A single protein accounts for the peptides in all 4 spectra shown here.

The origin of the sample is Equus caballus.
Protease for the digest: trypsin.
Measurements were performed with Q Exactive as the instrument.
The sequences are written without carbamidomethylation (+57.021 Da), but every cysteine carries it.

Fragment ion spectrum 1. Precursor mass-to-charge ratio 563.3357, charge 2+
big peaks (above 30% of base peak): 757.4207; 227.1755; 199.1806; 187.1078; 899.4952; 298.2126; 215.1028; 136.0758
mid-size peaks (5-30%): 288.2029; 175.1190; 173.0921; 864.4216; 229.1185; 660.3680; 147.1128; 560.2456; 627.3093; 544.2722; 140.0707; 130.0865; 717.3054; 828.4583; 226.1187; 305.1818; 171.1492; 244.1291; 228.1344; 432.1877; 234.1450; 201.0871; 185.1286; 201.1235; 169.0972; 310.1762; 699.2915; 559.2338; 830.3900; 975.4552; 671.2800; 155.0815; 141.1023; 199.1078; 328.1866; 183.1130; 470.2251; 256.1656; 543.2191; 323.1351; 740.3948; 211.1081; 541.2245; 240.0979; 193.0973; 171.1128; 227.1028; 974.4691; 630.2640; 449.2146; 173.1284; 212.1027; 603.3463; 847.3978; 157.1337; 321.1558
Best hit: LLAAPGSVELR
Reliability: very high
Alternative assignments: n/a
Ion assignments: {"internal AP-CO": 141.1023, "internal PG": 155.0815, "internal LA-CO": 157.1337, "internal AP": 169.0972, "y1": 175.1190, "internal LA": 185.1286, "internal SV": 187.1078, "a2": 199.1806, "internal VE-CO": 201.1235, "internal VE-H2O": 211.1081, "internal APG": 226.1187, "b2": 227.1755, "internal VE": 229.1185, "internal GSV": 244.1291, "internal LAA": 256.1656, "y2": 288.2029, "b3": 298.2126, "internal PGSVE": 470.2251, "y5": 603.3463, "y6": 660.3680, "y7-NH3": 740.3948, "y7": 757.4207, "y8": 828.4583, "y9": 899.4952}

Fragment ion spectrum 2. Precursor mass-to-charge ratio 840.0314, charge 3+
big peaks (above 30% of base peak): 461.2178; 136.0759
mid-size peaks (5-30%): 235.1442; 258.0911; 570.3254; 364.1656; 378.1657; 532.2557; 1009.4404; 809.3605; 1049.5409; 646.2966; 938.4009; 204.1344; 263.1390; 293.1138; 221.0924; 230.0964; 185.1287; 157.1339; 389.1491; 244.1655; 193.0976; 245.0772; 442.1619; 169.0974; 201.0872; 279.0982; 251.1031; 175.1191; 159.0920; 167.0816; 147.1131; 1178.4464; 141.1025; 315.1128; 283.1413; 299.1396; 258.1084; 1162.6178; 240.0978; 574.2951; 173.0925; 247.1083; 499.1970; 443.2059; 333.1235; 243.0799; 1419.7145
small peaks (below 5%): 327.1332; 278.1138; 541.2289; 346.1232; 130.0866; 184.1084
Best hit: VYDYYETDEFAIAEYNAPCGK
Reliability: very high
Alternative assignments: n/a
Ion assignments: {"y1-NH3": 130.0866, "Y immonium": 136.0759, "internal AP-CO": 141.1025, "y1": 147.1131, "internal AI-CO": 157.1339, "internal AP": 169.0974, "internal AE-CO": 173.0925, "internal AI": 185.1287, "internal AE": 201.0872, "y2": 204.1344, "internal PC-CO": 230.0964, "a2": 235.1442, "internal DE": 245.0772, "internal YD-CO": 251.1031, "internal PC": 258.0911, "b2": 263.1390, "internal YN": 278.1138, "internal YD": 279.0982, "internal NAP": 283.1413, "internal YE": 293.1138, "internal YY-CO": 299.1396, "internal PCG": 315.1128, "internal YY": 327.1332, "internal ETD": 346.1232, "y3": 364.1656, "b3": 378.1657, "internal YDY": 442.1619, "y4-H2O": 443.2059, "y4": 461.2178, "y5": 532.2557, "b4": 541.2289, "y6": 646.2966, "y7": 809.3605, "y8": 938.4009, "y9": 1009.4404, "b9": 1178.4464}

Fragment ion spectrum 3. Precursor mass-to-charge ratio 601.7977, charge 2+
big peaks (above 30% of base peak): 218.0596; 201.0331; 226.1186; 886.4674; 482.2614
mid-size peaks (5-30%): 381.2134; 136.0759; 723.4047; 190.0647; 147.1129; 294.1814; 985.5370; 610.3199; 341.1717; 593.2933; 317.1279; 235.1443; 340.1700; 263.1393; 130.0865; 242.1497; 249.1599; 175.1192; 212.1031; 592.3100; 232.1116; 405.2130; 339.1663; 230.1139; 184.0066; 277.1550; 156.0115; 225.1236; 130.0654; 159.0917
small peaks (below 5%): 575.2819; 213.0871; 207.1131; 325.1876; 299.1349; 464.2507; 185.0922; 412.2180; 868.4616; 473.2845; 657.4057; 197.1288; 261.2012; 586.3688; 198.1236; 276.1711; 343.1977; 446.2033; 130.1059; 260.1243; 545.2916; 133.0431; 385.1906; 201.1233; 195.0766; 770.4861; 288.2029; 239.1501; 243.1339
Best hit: GCVYLQTSFK
Reliability: very high
Alternative assignments: n/a
Ion assignments: {"y1-NH3": 130.0865, "C(cam) immonium": 133.0431, "Y immonium": 136.0759, "y1": 147.1129, "a2": 190.0647, "internal QT-H2O": 212.1031, "b2": 218.0596, "internal QT": 230.1139, "internal VY-CO": 235.1443, "internal LQ": 242.1497, "internal VY": 263.1393, "y2-H2O": 276.1711, "y2-NH3": 277.1550, "y2": 294.1814, "b3": 317.1279, "internal LQT-H2O": 325.1876, "internal LQT": 343.1977, "y3": 381.2134, "internal YLQ": 405.2130, "y4-H2O": 464.2507, "y4": 482.2614, "y5-H2O": 592.3100, "y5": 610.3199, "y6": 723.4047, "y7-H2O": 868.4616, "y7": 886.4674, "y8": 985.5370}

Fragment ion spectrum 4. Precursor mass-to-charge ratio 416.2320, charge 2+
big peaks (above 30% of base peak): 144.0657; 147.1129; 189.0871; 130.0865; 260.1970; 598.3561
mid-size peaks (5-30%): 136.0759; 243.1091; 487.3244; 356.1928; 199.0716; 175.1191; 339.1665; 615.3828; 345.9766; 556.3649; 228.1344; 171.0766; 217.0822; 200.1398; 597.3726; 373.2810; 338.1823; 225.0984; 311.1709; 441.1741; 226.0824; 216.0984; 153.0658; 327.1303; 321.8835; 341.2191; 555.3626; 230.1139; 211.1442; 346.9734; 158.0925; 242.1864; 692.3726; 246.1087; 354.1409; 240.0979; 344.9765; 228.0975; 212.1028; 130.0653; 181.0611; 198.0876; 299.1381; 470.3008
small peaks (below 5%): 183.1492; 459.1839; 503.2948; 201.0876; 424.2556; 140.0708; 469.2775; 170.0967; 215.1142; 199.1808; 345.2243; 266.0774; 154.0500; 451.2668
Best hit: DTQNLLK
Reliability: very high
Alternative assignments: n/a
Ion assignments: {"y1-NH3": 130.0865, "y1": 147.1129, "a2": 189.0871, "b2-H2O": 199.0716, "internal NL-CO": 200.1398, "internal TQ-H2O": 212.1028, "internal QN-CO": 215.1142, "b2": 217.0822, "internal NL": 228.1344, "internal TQ": 230.1139, "y2-H2O": 242.1864, "internal QN": 243.1091, "y2": 260.1970, "b3-H2O": 327.1303, "internal NLL": 341.2191, "internal QNL": 356.1928, "y3": 373.2810, "b4-H2O": 441.1741, "b4": 459.1839, "internal QNLL": 469.2775, "y4-NH3": 470.3008, "y4": 487.3244, "y5-NH3": 598.3561, "y5": 615.3828}

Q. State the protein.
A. Alpha-2-macroglobulin (A2M, F6RI47).

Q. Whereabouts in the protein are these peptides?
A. LLAAPGSVELR (705-715), DTQNLLK (964-970), GCVYLQTSFK (1322-1331), VYDYYETDEFAIAEYNAPCGK (1451-1471).

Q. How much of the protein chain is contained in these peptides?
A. The protein has 1476 residues and they cover 49 of them (3%).